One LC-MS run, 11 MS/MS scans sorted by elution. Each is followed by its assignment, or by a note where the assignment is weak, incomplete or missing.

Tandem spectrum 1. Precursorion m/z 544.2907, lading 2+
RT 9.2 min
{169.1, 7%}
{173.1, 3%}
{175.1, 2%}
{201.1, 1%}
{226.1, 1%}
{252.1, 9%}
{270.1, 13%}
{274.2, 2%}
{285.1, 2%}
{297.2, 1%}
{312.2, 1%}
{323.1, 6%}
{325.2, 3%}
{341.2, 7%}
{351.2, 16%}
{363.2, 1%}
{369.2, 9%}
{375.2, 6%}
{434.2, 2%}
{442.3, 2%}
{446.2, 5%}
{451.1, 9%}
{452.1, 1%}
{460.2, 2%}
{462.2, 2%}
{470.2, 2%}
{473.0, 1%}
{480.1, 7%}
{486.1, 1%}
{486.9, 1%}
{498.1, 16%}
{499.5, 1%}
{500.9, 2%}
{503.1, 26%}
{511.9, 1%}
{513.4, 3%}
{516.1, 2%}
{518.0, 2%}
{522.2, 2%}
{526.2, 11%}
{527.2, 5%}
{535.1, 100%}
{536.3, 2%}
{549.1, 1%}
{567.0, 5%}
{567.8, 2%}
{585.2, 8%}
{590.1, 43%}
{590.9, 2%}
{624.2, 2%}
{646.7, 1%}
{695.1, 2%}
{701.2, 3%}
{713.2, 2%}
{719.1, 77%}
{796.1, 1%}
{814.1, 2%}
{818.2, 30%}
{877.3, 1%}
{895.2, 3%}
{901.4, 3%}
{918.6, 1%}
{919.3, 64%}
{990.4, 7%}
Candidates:
* PATVESGATVR - confident
Calculated monoisotopic mass: 1086.5669 Da
Mass error: -0.1 ppm
Peak identities: 535.1: precursor-H2O²⁺; 719.1: y7; 919.3: y9; 590.1: y6; 818.2: y8; 503.1: y5; 351.2: b4-H2O or y7-H2O²⁺; 498.1: b5; 270.1: b3; 369.2: b4; 451.1: y9-H2O²⁺; 252.1: y5²⁺ or b3-H2O; 585.2: b6; 480.1: b5-H2O; 990.4: y10; 169.1: b2; 341.2: a4; 375.2: y3; 446.2: y4; 701.2: y7-H2O; 901.4: y9-H2O; 590.9: y6+i; 695.1: b8-H2O; 460.2: y9²⁺; 175.1: y1; 470.2: a5; 713.2: b8

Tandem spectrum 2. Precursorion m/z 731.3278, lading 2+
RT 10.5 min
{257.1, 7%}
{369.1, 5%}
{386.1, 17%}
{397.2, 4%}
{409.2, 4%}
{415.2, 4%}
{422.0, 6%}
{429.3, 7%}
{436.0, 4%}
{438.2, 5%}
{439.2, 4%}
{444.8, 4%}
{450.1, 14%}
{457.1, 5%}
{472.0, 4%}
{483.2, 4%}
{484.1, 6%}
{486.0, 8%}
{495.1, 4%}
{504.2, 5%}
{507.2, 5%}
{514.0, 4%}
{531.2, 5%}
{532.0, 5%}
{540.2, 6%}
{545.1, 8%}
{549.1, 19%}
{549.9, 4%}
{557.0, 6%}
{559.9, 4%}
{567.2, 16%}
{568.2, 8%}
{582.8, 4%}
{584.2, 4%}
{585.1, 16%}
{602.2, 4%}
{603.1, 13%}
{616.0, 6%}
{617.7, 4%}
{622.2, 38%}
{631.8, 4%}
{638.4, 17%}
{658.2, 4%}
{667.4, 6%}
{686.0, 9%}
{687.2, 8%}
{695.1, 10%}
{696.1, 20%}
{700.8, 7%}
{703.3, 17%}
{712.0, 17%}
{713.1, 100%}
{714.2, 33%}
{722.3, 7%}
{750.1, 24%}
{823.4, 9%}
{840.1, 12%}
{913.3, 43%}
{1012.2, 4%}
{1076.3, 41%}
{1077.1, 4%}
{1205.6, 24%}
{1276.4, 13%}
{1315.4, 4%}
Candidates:
* NAAEYYQN[Deamidated]GTTTK - confident
Calculated monoisotopic mass: 1460.6420 Da
Mass error: -0.6 ppm
Peak identities: 913.3: y8; 1076.3: y9; 622.2: y6; 750.1: y7; 1205.6: y10; 549.1: b5; 386.1: b4; 712.0: b6; 450.1: y4; 603.1: y10²⁺; 1276.4: y11; 840.1: b7; 695.1: b6-NH3; 257.1: b3; 722.3: precursor-H2O²⁺; 369.1: b4-NH3; 507.2: y5; 532.0: b5-NH3; 531.2: b5-H2O; 457.1: y8²⁺; 1012.2: b9; 1315.4: b12; 1077.1: y9+i

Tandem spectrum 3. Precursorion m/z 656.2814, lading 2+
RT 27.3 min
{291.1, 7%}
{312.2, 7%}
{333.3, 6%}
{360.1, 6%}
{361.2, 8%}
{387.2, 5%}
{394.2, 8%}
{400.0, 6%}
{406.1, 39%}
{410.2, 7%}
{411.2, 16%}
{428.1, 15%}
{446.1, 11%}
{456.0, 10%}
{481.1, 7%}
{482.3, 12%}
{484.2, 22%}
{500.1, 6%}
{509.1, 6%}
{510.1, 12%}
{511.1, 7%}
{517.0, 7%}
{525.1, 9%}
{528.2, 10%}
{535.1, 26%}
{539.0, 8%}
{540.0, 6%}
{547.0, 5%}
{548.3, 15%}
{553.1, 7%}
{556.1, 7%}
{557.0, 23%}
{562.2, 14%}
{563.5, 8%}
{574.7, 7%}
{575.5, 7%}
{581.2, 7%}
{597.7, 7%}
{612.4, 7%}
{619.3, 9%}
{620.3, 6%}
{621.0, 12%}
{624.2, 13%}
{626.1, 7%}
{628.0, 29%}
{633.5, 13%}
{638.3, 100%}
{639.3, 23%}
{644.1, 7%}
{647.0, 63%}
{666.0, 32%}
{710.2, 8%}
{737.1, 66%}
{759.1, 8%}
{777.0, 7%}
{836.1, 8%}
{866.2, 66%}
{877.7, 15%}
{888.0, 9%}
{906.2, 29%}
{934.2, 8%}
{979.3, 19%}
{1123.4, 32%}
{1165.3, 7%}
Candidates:
* GMGSLEAMEN[Deamidated]GSK - confident
Calculated monoisotopic mass: 1310.5483 Da
Mass error: -0.0 ppm
Peak identities: 866.2: y8; 737.1: y7; 647.0: precursor-H2O²⁺; 406.1: y4; 666.0: y6; 1123.4: y11; 906.2: b9; 535.1: y5; 979.3: y9; 428.1: b5-H2O; 562.2: y11²⁺; 446.1: b5; 759.1: b8-H2O; 1165.3: b12; 291.1: y3

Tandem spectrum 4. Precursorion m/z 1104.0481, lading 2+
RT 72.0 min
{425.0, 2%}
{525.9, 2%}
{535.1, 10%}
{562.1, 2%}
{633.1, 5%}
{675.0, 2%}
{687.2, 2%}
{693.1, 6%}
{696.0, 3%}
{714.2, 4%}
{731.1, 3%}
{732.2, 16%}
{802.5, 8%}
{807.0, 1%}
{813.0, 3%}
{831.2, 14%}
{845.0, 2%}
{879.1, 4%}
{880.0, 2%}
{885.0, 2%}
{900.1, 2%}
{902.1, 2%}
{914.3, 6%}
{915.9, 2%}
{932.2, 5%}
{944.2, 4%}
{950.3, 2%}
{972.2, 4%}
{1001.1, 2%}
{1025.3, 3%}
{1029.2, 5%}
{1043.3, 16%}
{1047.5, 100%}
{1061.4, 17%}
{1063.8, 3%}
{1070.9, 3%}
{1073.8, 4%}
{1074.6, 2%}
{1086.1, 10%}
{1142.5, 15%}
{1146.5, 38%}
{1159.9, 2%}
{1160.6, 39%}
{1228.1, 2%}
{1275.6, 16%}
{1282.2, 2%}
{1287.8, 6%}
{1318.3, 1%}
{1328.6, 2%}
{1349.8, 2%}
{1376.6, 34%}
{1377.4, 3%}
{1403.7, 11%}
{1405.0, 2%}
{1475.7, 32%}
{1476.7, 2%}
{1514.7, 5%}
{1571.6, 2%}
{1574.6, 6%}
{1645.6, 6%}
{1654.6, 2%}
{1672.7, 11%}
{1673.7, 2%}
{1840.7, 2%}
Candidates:
* PFSTEAVVTEVPAGEGTPAYGK - confident
Calculated monoisotopic mass: 2206.0794 Da
Mass error: +1.0 ppm
Peak identities: 1047.5: y11; 1160.6: b11; 1146.5: y12; 1376.6: y14; 1475.7: y15; 1061.4: b10; 1275.6: y13; 1043.3: b10-H2O; 732.2: b7; 1142.5: b11-H2O; 831.2: b8; 1672.7: b17; 535.1: y5; 1645.6: y17; 693.1: y7; 1574.6: y16; 914.3: b9-H2O; 633.1: b6; 1514.7: b15; 714.2: b7-H2O; 1654.6: b17-H2O; 562.1: b5; 1673.7: b17+i; 1476.7: y15+i; 1840.7: b19; 950.3: y10; 1328.6: b13; 1571.6: b16

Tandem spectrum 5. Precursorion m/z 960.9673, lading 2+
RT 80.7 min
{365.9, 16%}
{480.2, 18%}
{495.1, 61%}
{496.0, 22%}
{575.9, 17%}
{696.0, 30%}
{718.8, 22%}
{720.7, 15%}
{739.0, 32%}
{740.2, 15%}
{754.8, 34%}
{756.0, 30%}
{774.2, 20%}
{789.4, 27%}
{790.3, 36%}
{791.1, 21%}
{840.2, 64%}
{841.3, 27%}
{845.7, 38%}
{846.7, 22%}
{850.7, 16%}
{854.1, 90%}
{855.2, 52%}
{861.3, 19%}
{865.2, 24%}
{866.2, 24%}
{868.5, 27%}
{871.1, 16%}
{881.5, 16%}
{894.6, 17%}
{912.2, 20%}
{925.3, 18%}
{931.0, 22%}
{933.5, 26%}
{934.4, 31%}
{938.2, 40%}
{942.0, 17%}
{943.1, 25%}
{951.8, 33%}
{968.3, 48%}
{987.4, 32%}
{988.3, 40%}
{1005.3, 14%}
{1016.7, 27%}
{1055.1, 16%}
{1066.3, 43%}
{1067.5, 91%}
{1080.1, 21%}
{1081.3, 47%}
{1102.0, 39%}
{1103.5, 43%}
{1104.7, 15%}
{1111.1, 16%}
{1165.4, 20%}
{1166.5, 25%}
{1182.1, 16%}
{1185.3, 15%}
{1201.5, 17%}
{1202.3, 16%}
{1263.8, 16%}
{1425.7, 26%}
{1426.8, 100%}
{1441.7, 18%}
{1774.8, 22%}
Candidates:
* C[Nethylmaleimide]HEPYVIITSGDAVYK picked at isotope +1 - confident
Calculated monoisotopic mass: 1918.9135 Da
Peak identities: 854.1: b6; 840.2: y8; 495.1: b3; 855.2: b6+i; 1066.3: y10; 754.8: b5; 739.0: y7; 841.3: y8+i; 1425.7: y13; 496.0: b3+i; 1080.1: b8; 1165.4: y11; 480.2: y4; 365.9: b2; 720.7: b12²⁺; 740.2: y7+i

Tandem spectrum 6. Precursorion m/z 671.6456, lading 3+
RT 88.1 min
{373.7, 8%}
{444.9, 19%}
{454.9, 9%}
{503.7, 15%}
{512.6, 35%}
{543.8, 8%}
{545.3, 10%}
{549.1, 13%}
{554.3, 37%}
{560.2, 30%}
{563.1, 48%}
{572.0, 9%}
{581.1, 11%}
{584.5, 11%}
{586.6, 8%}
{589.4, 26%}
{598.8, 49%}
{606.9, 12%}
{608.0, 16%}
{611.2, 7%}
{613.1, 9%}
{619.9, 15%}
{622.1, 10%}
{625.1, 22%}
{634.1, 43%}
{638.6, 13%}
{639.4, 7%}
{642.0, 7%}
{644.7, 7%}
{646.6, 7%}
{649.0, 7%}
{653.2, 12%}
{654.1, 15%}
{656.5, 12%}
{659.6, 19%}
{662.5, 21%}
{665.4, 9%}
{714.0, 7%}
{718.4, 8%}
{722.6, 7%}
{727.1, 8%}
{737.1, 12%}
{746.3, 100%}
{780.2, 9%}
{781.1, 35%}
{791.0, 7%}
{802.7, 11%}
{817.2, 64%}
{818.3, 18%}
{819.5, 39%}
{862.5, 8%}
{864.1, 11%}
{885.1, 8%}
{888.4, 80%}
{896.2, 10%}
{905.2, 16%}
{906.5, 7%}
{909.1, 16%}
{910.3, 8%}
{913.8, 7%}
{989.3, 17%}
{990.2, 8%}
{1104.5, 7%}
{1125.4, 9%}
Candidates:
* WGGHWLGDN[Deamidated]TAAWDQLGK - probable
Calculated monoisotopic mass: 2011.9177 Da
Mass error: -1.3 ppm
Peak identities: 746.3: y6; 888.4: y8; 817.2: y7; 598.8: b11²⁺; 563.1: b10²⁺; 634.1: b12²⁺; 554.3: b10-H2O²⁺; 512.6: b9²⁺; 560.2: y5; 444.9: y4 or y8²⁺; 818.3: y7+i; 989.3: y9; 909.1: b8; 503.7: b9-H2O²⁺; 638.6: y12²⁺; 737.1: b6; 1125.4: b10; 373.7: y6²⁺; 727.1: b13²⁺; 990.2: y9+i; 1104.5: y10; 913.8: y17²⁺

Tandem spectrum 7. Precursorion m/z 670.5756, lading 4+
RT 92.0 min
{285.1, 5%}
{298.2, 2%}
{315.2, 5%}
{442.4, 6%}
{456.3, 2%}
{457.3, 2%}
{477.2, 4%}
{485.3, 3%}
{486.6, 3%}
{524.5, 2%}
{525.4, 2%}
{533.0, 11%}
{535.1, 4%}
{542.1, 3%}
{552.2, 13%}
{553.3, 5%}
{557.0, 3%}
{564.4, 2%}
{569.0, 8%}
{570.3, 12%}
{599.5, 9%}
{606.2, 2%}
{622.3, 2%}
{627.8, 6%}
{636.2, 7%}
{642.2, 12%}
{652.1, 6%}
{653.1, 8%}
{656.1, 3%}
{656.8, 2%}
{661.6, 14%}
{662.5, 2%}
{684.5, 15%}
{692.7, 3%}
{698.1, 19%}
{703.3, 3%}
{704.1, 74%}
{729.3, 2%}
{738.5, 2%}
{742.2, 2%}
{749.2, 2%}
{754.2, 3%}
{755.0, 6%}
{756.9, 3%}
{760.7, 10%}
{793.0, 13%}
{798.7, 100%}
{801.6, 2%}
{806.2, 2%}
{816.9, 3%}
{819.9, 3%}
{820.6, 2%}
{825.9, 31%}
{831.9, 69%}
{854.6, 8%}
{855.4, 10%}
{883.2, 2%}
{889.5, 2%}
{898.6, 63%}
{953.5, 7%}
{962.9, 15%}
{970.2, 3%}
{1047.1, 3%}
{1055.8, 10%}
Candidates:
* GQVNGIWQSLC[Nethylmaleimide]LQEIGYHEHNK picked at isotope +1 - confident
Calculated monoisotopic mass: 2677.2707 Da
Peak identities: 798.7: y12²⁺; 704.1: b12-H2O²⁺ or y16³⁺; 831.9: y20³⁺; 898.6: y14²⁺; 825.9: y20-H2O³⁺; 698.1: y16-H2O³⁺; 684.5: y11²⁺; 962.9: y15²⁺; 552.2: b6-NH3; 642.2: y15³⁺; 570.3: y13³⁺; 533.0: y12³⁺; 1055.8: y16²⁺; 855.4: y13²⁺ or a8; 760.7: y18³⁺; 599.5: y14³⁺; 553.3: b6-NH3+i; 285.1: b3; 456.3: b5

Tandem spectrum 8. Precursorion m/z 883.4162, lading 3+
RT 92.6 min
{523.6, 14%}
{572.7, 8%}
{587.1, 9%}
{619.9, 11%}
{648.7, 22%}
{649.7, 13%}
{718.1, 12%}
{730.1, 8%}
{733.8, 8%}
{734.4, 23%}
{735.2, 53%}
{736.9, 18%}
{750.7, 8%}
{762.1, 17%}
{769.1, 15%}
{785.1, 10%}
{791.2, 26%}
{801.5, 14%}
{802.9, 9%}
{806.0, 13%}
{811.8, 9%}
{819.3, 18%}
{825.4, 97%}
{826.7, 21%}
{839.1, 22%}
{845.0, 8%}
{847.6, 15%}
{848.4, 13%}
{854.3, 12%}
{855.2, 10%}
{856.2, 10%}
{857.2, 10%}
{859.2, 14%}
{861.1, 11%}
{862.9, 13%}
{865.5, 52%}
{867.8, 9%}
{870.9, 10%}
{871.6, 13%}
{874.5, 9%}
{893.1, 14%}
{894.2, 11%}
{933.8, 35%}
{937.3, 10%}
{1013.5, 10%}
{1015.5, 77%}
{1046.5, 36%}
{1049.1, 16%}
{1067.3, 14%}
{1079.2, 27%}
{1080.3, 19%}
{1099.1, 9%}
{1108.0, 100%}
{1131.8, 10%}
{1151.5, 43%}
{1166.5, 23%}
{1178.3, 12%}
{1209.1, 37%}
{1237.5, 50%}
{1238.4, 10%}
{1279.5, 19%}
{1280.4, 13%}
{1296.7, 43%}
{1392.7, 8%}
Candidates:
* SSGN[Deamidated]SGQYVWIGLHDPTLGYEPNR - probable
Calculated monoisotopic mass: 2647.2303 Da
Mass error: -1.3 ppm
Protein: Regenerating islet-derived protein 3-gamma (Reg3g, O09049)
Peak identities: 1108.0: y19²⁺; 825.4: y22³⁺; 1015.5: y17²⁺; 735.2: y6; 1151.5: y20²⁺; 1209.1: y21²⁺; 1046.5: y9; 933.8: y16²⁺; 791.2: y14²⁺; 1067.3: b10 or b20²⁺; 1131.8: b21²⁺

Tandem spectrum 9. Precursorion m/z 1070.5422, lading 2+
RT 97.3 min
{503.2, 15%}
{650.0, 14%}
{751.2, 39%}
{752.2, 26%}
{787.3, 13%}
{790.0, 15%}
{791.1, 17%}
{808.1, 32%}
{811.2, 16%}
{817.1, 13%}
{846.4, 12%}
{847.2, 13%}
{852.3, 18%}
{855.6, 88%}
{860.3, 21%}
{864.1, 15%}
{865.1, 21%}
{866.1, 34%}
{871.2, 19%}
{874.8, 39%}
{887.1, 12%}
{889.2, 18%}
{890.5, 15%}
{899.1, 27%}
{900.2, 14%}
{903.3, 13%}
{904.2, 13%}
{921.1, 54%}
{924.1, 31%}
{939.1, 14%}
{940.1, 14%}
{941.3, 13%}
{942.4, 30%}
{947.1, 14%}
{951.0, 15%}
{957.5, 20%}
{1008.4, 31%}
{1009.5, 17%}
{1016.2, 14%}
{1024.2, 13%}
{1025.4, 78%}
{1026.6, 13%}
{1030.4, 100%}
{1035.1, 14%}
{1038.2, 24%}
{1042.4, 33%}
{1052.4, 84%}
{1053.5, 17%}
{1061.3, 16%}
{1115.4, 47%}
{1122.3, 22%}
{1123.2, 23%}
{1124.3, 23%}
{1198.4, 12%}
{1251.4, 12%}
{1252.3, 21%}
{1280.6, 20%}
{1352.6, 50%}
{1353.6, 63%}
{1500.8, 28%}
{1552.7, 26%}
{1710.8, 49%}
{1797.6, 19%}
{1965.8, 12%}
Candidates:
* ATGLSPLFTEN[Deamidated]GSITFEQAR - possible
* ATGLSPLFTENGSITFEQAR picked at isotope +1 - unlikely
Peak identities, assuming the first: 855.6: y15²⁺; 1353.6: y12; 1710.8: y15; 1115.4: b11-NH3; 751.2: y6; 1008.4: y9; 1500.8: y13; 1123.2: y10; 860.3: a9; 1252.3: y11; 1797.6: y16; 1009.5: y9+i; 1061.3: precursor-H2O²⁺; 503.2: y4; 650.0: y5; 1035.1: y19²⁺; 787.3: b8; 1965.8: b19; 846.4: y7-H2O

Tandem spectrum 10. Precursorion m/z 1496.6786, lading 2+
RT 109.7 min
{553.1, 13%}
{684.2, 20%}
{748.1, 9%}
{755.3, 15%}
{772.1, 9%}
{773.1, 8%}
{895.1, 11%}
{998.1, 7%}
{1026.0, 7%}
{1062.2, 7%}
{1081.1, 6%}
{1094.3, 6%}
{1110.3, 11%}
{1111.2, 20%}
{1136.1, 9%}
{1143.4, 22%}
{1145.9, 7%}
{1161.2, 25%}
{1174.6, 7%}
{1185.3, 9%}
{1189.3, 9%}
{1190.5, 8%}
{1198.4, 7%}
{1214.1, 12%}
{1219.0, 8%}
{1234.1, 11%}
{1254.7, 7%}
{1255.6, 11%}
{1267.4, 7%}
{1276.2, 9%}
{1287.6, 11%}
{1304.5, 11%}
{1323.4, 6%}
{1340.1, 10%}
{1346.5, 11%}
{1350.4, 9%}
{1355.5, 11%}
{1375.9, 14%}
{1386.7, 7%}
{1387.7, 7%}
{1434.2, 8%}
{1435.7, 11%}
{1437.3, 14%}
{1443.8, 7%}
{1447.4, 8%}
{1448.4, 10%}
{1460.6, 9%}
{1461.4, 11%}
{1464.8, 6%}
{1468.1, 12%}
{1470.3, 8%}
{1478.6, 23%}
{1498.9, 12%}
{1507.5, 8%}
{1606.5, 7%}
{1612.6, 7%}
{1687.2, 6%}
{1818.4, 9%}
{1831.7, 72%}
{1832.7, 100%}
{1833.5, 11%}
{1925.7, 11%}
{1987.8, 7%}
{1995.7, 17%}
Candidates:
* QIAQEMAPQYPEVTTDYMFVDNAAMK picked at isotope +1 - likely
* Q[Deamidated]IAQEMAPQYPEVTTDYMFVDNAAMK - unlikely
Peak identities, assuming the first: 1832.7: y16+i; 1831.7: y16; 1143.4: b10-NH3; 684.2: b6-NH3; 755.3: b7-NH3; 553.1: b5-NH3; 1304.5: y11; 1110.3: y19²⁺; 1287.6: y11-NH3; 1340.1: y23²⁺; 1276.2: y22²⁺; 748.1: y7; 772.1: b7; 1189.3: y10; 1190.5: y10+i; 1387.7: y12-H2O; 1386.7: b12; 1062.2: y18²⁺; 998.1: y17²⁺; 1145.9: y20²⁺

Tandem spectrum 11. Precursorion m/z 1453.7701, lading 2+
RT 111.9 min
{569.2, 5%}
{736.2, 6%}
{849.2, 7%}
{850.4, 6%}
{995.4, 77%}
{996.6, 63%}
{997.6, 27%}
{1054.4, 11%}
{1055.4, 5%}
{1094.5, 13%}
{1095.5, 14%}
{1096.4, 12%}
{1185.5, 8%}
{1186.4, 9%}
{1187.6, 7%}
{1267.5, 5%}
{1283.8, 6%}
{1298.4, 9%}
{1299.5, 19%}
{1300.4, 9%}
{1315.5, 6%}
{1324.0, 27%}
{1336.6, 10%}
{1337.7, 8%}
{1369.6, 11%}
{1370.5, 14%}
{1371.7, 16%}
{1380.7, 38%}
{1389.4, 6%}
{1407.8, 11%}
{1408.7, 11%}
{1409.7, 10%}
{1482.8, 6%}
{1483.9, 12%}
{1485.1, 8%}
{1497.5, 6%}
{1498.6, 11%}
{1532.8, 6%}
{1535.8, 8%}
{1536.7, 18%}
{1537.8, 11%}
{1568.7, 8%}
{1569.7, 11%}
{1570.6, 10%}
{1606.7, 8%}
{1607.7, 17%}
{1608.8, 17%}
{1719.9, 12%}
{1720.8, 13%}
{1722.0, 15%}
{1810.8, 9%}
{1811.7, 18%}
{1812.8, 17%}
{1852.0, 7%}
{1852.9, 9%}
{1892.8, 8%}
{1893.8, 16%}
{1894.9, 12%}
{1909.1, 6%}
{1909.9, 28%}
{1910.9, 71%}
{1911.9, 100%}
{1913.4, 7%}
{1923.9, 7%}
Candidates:
* NNILVQASQAM[Oxidation]LAQAN[Deamidated]QVPQGVLQLLQ - possible
* NNILVQASQAM[Oxidation]LAQANQ[Deamidated]VPQGVLQLLQ - unlikely
* NNILVQASQAM[Oxidation]LAQ[Deamidated]ANQVPQGVLQLLQ - unlikely
Peak identities, assuming the first: 1911.9: b18; 995.4: y9; 1299.5: b12; 1536.7: y14; 1607.7: y15; 1608.8: y15+i; 1812.8: b17; 1893.8: b18-H2O; 1722.0: y16+i; 1370.5: b13; 1094.5: y10; 1720.8: y16; 1894.9: b18-H2O+i; 1537.8: y14+i; 1498.6: b14; 1569.7: b15; 1570.6: b15+i; 1186.4: b11; 1300.4: b12+i; 1187.6: b11+i; 736.2: b7-NH3

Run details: The protease used was trypsin. Which instrument and fragmentation? Orbitrap Fusion Lumos and CID. Fragment masses are of low resolution, good to about 0.5 m/z.